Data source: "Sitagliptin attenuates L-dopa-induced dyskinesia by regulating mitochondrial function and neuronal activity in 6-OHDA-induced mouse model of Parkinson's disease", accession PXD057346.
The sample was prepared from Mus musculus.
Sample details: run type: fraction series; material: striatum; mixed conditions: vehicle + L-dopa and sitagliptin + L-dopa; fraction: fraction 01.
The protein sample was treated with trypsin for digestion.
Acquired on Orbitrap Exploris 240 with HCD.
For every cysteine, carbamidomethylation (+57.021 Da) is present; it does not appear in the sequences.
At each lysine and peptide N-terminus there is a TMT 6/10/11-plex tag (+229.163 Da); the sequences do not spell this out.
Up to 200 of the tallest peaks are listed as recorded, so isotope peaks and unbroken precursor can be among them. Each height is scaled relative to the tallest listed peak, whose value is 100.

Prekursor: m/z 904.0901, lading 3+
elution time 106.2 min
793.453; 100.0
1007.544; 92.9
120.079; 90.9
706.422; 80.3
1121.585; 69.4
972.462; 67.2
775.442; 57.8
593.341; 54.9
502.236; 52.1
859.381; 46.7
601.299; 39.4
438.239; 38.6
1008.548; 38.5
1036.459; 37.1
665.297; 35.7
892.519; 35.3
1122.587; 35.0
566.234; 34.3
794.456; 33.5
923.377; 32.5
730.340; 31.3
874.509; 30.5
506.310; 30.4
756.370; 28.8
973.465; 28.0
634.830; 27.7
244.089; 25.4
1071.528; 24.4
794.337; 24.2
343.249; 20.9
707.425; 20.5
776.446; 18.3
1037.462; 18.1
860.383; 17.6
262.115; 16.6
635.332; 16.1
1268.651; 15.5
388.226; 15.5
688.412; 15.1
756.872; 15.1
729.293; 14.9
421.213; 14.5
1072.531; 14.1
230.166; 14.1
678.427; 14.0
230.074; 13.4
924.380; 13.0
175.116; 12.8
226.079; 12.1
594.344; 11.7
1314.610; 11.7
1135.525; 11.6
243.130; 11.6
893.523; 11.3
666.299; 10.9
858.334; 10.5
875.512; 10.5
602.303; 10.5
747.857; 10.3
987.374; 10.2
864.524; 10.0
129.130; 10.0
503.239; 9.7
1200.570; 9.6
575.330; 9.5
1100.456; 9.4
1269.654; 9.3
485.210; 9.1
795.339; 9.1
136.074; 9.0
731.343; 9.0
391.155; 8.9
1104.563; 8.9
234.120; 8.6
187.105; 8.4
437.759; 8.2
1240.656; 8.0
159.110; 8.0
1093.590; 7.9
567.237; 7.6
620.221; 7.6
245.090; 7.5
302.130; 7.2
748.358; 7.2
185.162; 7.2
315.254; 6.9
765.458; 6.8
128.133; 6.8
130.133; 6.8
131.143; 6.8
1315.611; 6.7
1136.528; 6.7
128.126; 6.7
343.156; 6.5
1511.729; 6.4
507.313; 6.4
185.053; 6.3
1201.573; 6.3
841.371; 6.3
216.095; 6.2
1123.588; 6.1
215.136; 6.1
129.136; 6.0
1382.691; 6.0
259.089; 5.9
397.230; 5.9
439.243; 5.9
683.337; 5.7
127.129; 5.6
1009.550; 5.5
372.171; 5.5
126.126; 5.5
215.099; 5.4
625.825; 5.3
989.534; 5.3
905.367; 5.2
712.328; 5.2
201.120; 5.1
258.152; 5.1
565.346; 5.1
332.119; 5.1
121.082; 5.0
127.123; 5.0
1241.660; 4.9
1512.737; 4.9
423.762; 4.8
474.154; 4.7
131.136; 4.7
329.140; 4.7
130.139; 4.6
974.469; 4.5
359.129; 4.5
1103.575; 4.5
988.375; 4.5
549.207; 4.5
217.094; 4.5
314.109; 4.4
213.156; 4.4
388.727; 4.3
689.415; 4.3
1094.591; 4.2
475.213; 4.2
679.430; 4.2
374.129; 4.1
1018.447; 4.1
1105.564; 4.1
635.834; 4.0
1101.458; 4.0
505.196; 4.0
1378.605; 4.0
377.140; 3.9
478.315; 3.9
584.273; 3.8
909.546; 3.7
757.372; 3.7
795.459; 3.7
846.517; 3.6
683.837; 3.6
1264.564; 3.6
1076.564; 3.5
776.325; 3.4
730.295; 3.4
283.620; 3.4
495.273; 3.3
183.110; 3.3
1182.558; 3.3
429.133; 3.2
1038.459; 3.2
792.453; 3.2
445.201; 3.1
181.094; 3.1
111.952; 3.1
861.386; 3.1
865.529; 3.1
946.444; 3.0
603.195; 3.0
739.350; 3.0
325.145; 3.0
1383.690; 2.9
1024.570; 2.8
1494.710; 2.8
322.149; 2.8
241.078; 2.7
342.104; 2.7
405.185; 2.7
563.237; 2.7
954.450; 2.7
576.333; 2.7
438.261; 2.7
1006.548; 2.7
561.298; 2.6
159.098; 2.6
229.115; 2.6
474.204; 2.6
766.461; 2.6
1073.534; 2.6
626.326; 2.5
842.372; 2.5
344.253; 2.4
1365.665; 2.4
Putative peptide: LYSLSVDNFNEVLEEYPM(ox)M(ox)R, 99%
Modified residues: oxidation on M18 and oxidation on M19 | Neutral mass: 2709.248 Da | Order not shown by the fragments: P17-M18
Peak labels: 793.453 b5, 1007.544 b7, 120.079 imm. F, 706.422 b4, 1121.585 b8, 775.442 b5-H2O, 593.341 b3, 502.236 y4-CH4SO, 1008.548 b7 13C, 1036.459 y8-CH4SO, 665.297 y5-CH4SO, 892.519 b6, 1122.587 b8 13C, 566.234 y4, 794.456 b5 13C, 923.377 y7-CH4SO, 874.509 b6-H2O, 506.310 b2, 244.089 internal-NE, 794.337 y6-CH4SO, 343.249 b1, 707.425 b4 13C, 776.446 b5-H2O 13C, 1037.462 y8-CH4SO 13C, 262.115 internal-NF, 1268.651 b9, 688.412 b4-H2O, 729.293 y5, 230.166 cleaved tag, 678.427 a4, 230.074 internal-DN, 924.380 y7-CH4SO 13C, 175.116 y1, 226.079 internal-NE-H2O, 594.344 b3 13C, 1135.525 y9-CH4SO, 243.130 internal-LE, 893.523 b6 13C, 666.299 y5-CH4SO 13C, 858.334 y6, 875.512 b6-H2O 13C, 987.374 y7, 864.524 a6, 129.130 reporter ion, 503.239 y4-CH4SO 13C, 575.330 b3-H2O, 1100.456 y8, 1269.654 b9 13C, 795.339 y6-CH4SO 13C, 136.074 imm. Y, 391.155 internal-FNE, 1104.563 b8-NH3, 234.120 internal-NF-CO, 187.105 internal-SV, 1240.656 a9, 159.110 internal-SV-CO, 1093.590 a8, 567.237 y4 13C, 245.090 internal-PM(ox), 302.130 internal-SVD, 185.162 internal-VL-CO, 315.254 a1, 765.458 a5, 128.133 reporter ion, 130.133 reporter ion, 131.143 reporter ion, 1136.528 y9-CH4SO 13C, 128.126 reporter ion, 343.156 internal-NEV, 1511.729 b11, 507.313 b2 13C, 216.095 internal-NE-CO, 1123.588 b8 13C2, 215.136 internal-LE-CO, 129.136 reporter ion, 1382.691 b10, 259.089 internal-EE, 127.129 reporter ion, 1009.550 b7 13C2, 372.171 internal-LEE, 126.126 reporter ion, 215.099 internal-VD, 989.534 b7-H2O, 201.120 internal-SL, 258.152 y2-CH4SO, 565.346 a3, 121.082 imm. F 13C, 127.123 reporter ion, 1241.660 a9 13C, 1512.737 b11 13C, 131.136 reporter ion, 329.140 internal-VDN, 130.139 reporter ion, 1103.575 b8-H2O, 988.375 y7 13C, 549.207 y4-NH3, 213.156 internal-VL, 689.415 b4-H2O 13C, 1094.591 a8 13C, 679.430 a4 13C, 1105.564 b8-NH3 13C, 1101.458 y8 13C, 505.196 internal-NFNE, 1378.605 y11-CH4SO, 377.140 internal-DNF, 478.315 a2, 795.459 b5 13C2, 1264.564 y10-CH4SO, 730.295 y5 13C, 283.620 y4^2+, 183.110 internal-SL-H2O, 1038.459 y8-CH4SO 13C2, 865.529 a6 13C, 325.145 internal-NEV-H2O, 1383.690 b10 13C, 1494.710 b11-NH3, 322.149 y2, 241.078 internal-EE-H2O, 405.185 y3-CH4SO, 576.333 b3-H2O 13C, 229.115 internal-EV, 766.461 a5 13C, 344.253 b1 13C, 1365.665 b10-NH3